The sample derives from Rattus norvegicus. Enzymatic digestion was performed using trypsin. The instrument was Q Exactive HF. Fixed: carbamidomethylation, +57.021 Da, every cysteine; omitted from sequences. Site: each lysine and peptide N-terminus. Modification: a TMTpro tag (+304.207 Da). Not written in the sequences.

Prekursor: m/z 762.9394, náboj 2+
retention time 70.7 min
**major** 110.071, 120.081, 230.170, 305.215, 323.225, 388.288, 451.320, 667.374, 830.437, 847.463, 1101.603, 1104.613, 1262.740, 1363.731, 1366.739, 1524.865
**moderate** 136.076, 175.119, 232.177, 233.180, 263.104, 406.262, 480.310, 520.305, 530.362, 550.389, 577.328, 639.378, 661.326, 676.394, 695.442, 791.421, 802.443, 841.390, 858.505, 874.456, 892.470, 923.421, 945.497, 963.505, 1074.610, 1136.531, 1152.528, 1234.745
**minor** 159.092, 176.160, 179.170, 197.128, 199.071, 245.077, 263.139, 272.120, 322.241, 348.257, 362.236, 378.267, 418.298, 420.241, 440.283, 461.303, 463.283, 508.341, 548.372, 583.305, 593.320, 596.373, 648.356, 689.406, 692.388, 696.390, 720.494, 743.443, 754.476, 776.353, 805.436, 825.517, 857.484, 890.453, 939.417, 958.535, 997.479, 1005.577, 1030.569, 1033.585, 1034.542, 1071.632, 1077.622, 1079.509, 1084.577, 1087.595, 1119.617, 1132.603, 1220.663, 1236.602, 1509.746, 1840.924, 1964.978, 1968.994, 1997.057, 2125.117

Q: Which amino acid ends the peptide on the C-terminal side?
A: Phenylalanine, i.e. F.

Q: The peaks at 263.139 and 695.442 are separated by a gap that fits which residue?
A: The gap amounts to 432.303; the matching residue is lysine (K) with a TMTpro tag at residue mass 432.302.

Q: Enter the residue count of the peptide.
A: 7 residues long.

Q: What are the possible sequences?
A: TNFYKPF
Certainty: 0.95

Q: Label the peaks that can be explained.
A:
mz,ion
120.08,immonium F
1524.87,precursor
1262.74,b5
830.44,b4
305.22,whole tag
667.37,b3
520.31,b2
695.44,y3
802.44,a4
639.38,a3
406.26,b1
1234.75,a5
136.08,immonium Y
858.51,y4
263.14,y2
743.44,int FYK
857.48,int NFYK
1005.58,y5
1119.62,y6
378.27,a1

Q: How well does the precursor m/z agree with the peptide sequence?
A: Error +0.6 ppm vs. calculated m/z 762.9389.

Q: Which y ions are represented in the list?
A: y2, y3, y4, y5 and y6.

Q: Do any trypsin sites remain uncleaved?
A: No missed cleavages.